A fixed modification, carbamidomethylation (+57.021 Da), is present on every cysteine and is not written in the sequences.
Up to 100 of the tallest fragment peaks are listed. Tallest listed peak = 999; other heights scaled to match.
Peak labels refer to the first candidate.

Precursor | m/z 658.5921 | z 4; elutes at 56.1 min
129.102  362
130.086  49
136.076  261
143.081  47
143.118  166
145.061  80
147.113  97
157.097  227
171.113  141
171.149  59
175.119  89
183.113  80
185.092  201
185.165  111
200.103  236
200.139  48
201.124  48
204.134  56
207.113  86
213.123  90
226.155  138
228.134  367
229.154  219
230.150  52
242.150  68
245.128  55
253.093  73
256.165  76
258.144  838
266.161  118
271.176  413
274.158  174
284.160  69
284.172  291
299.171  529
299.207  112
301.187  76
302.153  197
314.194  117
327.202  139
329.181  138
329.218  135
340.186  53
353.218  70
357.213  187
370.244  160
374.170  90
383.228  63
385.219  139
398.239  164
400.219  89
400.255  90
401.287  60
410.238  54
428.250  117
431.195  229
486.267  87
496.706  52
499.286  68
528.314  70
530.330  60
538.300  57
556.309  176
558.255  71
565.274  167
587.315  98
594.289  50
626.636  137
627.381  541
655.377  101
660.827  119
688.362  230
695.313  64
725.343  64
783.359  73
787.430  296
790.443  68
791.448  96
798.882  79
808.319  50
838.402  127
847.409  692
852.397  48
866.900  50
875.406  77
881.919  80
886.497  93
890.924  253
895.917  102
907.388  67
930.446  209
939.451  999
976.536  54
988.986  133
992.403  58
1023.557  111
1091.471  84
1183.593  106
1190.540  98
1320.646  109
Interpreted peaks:
  129.102 y1-H2O
  130.086 y1-NH3
  143.081 int AA
  143.118 int GL-CO
  145.061 b2
  147.113 y1
  157.097 int GV
  171.113 int GL
  183.113 int VT-H2O
  185.092 int PS
  200.103 int AAG
  201.124 int VT
  228.134 int AGV
  230.150 a3
  242.150 int VAA
  245.128 int PF
  256.165 int GVV
  258.144 b3
  266.161 y2-H2O
  284.160 int VPS
  284.172 y2
  299.171 int VAAG
  327.202 int AGVV
  329.218 a4
  353.218 int GVVP
  357.213 b4
  374.170 int PFE
  383.228 int VVPS
  385.219 y3
  400.255 a5
  410.238 b5-H2O
  428.250 b5
  486.267 y4
  499.286 b6
  528.314 a7
  538.300 b7-H2O
  556.309 b7
  558.255 int PSPFE
  565.274 y14 3+
  587.315 y5
  594.289 y15 3+
  626.636 y16 3+
  627.381 a8
  655.377 b8
  660.827 y11 2+
  688.362 y6
  695.313 int PSPFEH
  725.343 y12 2+
  787.430 y7
  798.882 y13 2+
  808.319 int PFEHCH
  838.402 y14-H2O 2+
  847.409 y14 2+
  881.919 y15-H2O 2+
  886.497 y8
  890.924 y15 2+
  930.446 y16-H2O 2+
  939.451 y16 2+
  988.986 y17 2+
  1023.557 y9
  1183.593 y10
  1320.646 y11
Assignment: SGLVAAGVVPSPFEHCHVVTTTTHK (confidence 99%)
Mods: only the fixed ones | Calculated mass: 2630.3275 Da | Explained intensity: 72% | Source protein: Serine hydroxymethyltransferase, cytosolic (SHMT1, P34896) | Position in protein: 233-257 | Species: Homo sapiens | Neutral mass: 2630.339 Da

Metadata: Sample source (organism): Homo sapiens. Sample details: clinical group: histologically normal; time: fetal; material: liver; extract: basic reversed-phase peptide fractionation; method: basic reversed-phase fractionation, LTQ Orbitrap Elite; fraction: 20. The technique used to fragment the peptides was HCD.